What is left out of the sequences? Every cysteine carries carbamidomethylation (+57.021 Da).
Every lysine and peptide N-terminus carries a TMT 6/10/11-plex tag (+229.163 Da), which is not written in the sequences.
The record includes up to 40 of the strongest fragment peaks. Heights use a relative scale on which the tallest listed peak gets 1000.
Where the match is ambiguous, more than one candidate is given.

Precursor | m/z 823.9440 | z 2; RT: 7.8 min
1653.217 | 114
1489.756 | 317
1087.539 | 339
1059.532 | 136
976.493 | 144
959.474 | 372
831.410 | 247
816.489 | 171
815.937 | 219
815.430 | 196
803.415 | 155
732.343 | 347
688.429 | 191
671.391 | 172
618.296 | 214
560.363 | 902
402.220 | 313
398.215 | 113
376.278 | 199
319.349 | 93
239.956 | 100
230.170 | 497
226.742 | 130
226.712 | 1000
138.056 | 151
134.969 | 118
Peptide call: GDSENVQQPSK
ID confidence: 90%
Modifications: only the fixed ones
Monoisotopic mass: 1645.8677 Da
Error: +3.5 ppm
Share of listed intensity explained: 67%
Cleavages seen: 7 of 10
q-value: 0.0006
Order taken from the database: G1-D2, S3-E4, P9-S10
Annotation:
* 560.363 = y3
* 230.170 = cleaved tag
* 959.474 = b7
* 732.343 = b5
* 1087.539 = b8
* 402.220 = b2
* 831.410 = b6
* 815.937 = p-NH3^2 isotope
* 618.296 = b4
* 376.278 = y1
* 815.430 = p-NH3^2
* 688.429 = y4
* 671.391 = y4-NH3
* 816.489 = y5
* 803.415 = a6
* 1059.532 = a8

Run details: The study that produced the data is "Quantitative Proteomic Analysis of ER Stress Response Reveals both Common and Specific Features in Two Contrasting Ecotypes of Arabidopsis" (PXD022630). The sample was sourced from Arabidopsis thaliana. Recorded for this sample: material: whole seedlings. Proteins were subjected to digestion with trypsin. Instrument and fragmentation method: Q Exactive, HCD.